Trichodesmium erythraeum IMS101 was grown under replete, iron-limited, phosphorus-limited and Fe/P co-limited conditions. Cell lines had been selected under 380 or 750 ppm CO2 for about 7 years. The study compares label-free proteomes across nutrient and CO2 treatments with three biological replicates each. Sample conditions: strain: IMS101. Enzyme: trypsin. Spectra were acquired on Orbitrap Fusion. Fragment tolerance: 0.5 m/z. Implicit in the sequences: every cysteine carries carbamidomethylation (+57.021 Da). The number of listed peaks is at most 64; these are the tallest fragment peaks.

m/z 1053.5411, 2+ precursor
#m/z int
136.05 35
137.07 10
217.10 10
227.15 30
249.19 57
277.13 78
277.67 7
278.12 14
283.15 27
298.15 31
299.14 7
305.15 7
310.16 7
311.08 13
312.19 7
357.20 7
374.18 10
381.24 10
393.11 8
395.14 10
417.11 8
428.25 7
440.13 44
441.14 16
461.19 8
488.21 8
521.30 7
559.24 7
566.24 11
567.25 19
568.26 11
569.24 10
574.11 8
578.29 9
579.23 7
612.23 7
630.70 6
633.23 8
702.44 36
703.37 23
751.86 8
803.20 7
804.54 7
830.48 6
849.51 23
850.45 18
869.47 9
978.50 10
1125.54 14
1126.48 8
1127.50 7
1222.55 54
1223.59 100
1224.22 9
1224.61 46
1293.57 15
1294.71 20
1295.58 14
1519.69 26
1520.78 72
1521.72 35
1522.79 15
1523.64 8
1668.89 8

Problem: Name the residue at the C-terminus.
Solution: R = arginine.

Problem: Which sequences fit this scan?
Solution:
1) YIYFPEAPFEFPIVAFR - 0.99

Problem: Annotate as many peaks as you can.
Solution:
393.11 y3
702.44 y6
849.51 y7
978.50 y8
1125.54 y9
1222.55 y10
612.23 y10++
1293.57 y11
1519.69 y13
277.13 b2
440.13 b3
305.15 y2-NH3
249.19 a2
559.24 a4
441.14 b3 M+1
1126.48 y9 M+1

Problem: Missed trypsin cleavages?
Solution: None were missed.

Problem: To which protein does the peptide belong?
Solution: Thioesterase (Tery_1343, Q116B6), residues 182 to 198.